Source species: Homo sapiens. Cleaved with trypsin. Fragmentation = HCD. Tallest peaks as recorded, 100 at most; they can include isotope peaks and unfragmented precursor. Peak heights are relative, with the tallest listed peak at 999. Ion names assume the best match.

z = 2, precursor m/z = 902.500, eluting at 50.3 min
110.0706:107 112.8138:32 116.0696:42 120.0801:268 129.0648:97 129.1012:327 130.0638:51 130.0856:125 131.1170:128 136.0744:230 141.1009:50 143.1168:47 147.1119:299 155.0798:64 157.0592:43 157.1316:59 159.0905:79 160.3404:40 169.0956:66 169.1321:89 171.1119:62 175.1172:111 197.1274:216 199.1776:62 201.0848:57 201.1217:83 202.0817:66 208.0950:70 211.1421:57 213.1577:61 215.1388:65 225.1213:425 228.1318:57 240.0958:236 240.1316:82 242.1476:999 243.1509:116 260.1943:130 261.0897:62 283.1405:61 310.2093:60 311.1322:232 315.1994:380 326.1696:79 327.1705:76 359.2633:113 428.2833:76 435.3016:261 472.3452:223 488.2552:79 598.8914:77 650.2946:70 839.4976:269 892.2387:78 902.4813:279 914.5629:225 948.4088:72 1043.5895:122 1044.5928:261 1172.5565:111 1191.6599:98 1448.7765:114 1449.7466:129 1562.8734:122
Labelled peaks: y1 +K at 147.1119, y2 +L at 260.1943, y3 +V at 359.2633, y4 +L at 472.3452, y8 at 914.5629, y9 +E at 1043.5895, y13 at 1448.7765, b2 +IQ at 242.1476, y1-H2O at 129.1012, y1-NH3 at 130.0856, b2-NH3 at 225.1213, Imm-F at 120.0801, b2 iso1 at 243.1509, y9 iso1 at 1044.5928
Best hit: IQIGNSFENQSILVLK at M+1
Match confidence: 75%
Other possibilities: IQIGN(+0.98)SFENQSILVLK [10%]